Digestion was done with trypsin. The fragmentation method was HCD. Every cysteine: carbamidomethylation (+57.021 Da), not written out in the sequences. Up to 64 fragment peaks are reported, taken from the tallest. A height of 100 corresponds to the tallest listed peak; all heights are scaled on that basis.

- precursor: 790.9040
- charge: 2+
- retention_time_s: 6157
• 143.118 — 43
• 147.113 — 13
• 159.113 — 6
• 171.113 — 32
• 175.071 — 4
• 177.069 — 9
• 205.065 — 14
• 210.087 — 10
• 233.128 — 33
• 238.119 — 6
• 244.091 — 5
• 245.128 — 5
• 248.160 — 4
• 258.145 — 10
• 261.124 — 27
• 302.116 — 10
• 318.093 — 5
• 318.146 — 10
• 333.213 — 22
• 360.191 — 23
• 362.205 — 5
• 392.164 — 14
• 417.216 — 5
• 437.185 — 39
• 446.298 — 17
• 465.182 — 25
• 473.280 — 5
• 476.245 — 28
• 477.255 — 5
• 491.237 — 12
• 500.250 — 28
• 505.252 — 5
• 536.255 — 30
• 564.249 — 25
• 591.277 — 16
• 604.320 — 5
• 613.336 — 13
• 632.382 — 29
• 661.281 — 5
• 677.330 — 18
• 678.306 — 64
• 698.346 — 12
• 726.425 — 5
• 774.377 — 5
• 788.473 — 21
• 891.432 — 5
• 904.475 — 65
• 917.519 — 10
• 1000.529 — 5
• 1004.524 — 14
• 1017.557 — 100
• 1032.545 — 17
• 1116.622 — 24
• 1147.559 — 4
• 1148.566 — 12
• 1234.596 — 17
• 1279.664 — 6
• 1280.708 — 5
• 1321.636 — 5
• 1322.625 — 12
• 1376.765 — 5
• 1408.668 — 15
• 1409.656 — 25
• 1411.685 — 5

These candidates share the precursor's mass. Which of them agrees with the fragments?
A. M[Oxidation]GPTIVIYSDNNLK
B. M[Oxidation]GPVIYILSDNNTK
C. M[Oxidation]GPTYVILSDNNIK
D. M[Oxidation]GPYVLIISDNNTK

D
b and y ions matched in the spectrum: 5 for A, 12 for B, 5 for C and 15 for D.

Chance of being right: 99%
Ion assignments:
ion	m/z
y1	147.113
a2	177.069
b2	205.065
internal PY-CO	233.128
b3-CH4SO	238.119
y2	248.160
internal PY	261.124
b3	302.116
internal GPY	318.146
internal PYV	360.191
y3	362.205
internal GPYV	417.216
a4	437.185
b4	465.182
y4	476.245
b5-CH4SO	500.250
a5	536.255
b5	564.249
y5	591.277
b6-CH4SO	613.336
y6-NH3	661.281
b6	677.330
y6	678.306
y7-NH3	774.377
y8	904.475
y9-NH3	1000.529
y9	1017.557
y10	1116.622
y12	1376.765